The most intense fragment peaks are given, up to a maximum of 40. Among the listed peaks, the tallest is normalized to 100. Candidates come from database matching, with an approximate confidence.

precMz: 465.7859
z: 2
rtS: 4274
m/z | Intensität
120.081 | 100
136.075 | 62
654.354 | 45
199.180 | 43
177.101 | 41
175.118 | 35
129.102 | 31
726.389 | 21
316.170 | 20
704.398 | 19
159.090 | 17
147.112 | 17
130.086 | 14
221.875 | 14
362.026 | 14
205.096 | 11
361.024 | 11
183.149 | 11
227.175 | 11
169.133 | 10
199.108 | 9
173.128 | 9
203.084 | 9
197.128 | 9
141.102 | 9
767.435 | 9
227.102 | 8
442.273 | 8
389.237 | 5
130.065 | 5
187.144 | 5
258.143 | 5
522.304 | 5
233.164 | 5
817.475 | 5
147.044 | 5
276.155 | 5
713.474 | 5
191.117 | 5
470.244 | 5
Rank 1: LLMALLEK
Assignment confidence: 0.99
Mods: none | Chemical formula: C43H79N9O11S | Theoretical neutral mass: 929.5620 Da | Error: -5.1 ppm | Bonds covered: 5 of 7 | Observed mass: 929.557 Da | Order taken from the database: M3-L5
Peaks accounted for:
mz,ion
147.112,y1
276.155,y2
389.237,y3
704.398,y6
817.475,y7
227.175,b2
129.102,y1-H2O
130.086,y1-NH3
258.143,y2-H2O
199.180,a2

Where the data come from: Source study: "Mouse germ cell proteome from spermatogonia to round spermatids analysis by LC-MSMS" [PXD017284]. The sample derives from Mus musculus. Sample details: material: male germ cells; fraction: fraction 5. Proteolysis was carried out with trypsin. Mass spectrometer Q Exactive HF, fragmentation HCD.